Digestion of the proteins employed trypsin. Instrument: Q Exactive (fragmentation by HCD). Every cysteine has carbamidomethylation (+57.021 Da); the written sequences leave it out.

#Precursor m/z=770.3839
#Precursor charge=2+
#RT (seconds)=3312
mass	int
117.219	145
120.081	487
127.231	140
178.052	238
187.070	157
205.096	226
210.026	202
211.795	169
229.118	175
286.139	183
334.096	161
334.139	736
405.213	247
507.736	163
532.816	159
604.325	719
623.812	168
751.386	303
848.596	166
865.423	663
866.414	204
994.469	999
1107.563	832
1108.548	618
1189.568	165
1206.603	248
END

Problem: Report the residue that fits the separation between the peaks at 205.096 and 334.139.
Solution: For a gap of 129.043, the match is glutamate (E), with residue mass 129.043.

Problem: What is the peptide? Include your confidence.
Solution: FGEVLENFGPQFR (confident)

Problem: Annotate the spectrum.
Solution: 120.081 is immonium F | 187.070 is internal-GE | 205.096 is b2 | 229.118 is internal-EV | 286.139 is internal-GEV | 334.139 is b3 | 604.325 is y5 | 751.386 is y6 | 865.423 is y7 | 994.469 is y8 | 1107.563 is y9 | 1206.603 is y10

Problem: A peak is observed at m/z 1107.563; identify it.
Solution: The annotation at m/z 1107.563 is y9, which stands for the last 9 residues (LENFGPQFR), charge 1+.